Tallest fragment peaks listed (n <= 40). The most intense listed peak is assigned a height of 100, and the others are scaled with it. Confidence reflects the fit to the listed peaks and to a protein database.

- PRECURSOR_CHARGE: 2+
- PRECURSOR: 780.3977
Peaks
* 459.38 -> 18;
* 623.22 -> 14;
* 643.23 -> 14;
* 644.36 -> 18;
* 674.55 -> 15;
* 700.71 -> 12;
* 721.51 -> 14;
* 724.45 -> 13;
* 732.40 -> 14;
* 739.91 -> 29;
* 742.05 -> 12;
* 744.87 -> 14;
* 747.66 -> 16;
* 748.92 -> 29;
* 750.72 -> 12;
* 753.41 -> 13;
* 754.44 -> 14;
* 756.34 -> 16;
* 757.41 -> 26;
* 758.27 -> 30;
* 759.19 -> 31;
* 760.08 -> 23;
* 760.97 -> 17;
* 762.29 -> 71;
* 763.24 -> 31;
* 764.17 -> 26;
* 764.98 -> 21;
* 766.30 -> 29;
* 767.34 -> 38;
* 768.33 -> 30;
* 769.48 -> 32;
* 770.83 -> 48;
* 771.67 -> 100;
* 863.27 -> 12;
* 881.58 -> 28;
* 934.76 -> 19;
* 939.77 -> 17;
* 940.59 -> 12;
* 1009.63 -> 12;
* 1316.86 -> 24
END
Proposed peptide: QGGGLNVM[+15.9949]ISGAPASGK, 0.60
Measured neutral mass: 1558.781 Da
Ions assigned: precursor-H2O^2 at 771.67 | y5 at 459.38 | b8-NH3 at 756.34 | y8 at 674.55

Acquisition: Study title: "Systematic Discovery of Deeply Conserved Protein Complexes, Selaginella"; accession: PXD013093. Sampled organism(s): Selaginella moellendorffii. Conditions of this sample: run type: fraction series; material: green tissue; extract: native protein extract, size exclusion chromatography; fraction: SEC fraction 20. Proteins were digested with trypsin. Mass spectrometer: Orbitrap Fusion Lumos. Fragments were measured at unit resolution, so match them within 0.5 m/z.